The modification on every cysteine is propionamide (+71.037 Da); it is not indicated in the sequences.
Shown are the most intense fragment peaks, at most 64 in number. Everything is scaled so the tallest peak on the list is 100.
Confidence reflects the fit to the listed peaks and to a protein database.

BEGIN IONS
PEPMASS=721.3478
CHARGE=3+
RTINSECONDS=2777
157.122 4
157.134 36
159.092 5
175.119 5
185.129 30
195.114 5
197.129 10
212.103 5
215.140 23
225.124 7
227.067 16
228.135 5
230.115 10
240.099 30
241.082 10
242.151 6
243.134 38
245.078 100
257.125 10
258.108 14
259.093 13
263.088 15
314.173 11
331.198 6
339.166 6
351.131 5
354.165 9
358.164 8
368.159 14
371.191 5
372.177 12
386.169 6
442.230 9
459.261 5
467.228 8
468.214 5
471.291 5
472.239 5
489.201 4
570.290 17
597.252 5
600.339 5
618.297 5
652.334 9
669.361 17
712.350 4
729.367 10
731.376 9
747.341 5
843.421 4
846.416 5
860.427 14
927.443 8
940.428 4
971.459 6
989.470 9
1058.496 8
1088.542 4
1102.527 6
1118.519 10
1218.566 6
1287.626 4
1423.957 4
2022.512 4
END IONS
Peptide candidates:
1) ALEQQVEEMKTQLEELED 99%
Modified residues: none; Monoisotopic mass: 2161.0096 Da; Error: +5.5 ppm; Intensity explained: 75%; Bond coverage: 10 of 17; Protein match: Myosin-9 (MYH9, P35579); Residues: 1529-1546; Observed mass: 2161.022 Da
Identified fragments: 245.078 = y2-H2O; 243.134 = internal LE; 157.134 = a2; 185.129 = b2; 240.099 = internal EQ-H2O; 215.140 = internal LE-CO; 570.290 = b5; 669.361 = b6; 263.088 = y2; 258.108 = internal EQ; 368.159 = internal EQQ-H2O; 259.093 = internal EE; 372.177 = internal LEE; 314.173 = b3; 230.115 = internal TQ; 257.125 = internal QQ; 241.082 = internal EE-H2O; 989.470 = y16++; 354.165 = internal LEE-H2O; 652.334 = b6-NH3; 442.230 = b4; 1058.496 = b9; 927.443 = b8; 358.164 = y3-H2O; 225.124 = internal LE-H2O; 386.169 = internal EQQ; 242.151 = internal QL; 1218.566 = y10-NH3; 212.103 = internal TQ-H2O; 618.297 = y10++; 228.135 = internal QV; 747.341 = y6; 471.291 = internal KTQL; 472.239 = internal TQLE; 371.191 = internal LEQ; 1287.626 = b11; 489.201 = internal VEEM

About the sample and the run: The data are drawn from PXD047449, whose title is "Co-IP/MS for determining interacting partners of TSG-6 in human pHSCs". The sample was prepared from Homo sapiens. Experimental condition: material: primary hepatic stellate cells; treatment: recombinant His-tagged TSG-6; time: 2 h; extract: anti-His tag co-immunoprecipitation. Proteins were proteolysed with trypsin. MS2 spectra: HCD, acquired on Orbitrap Fusion.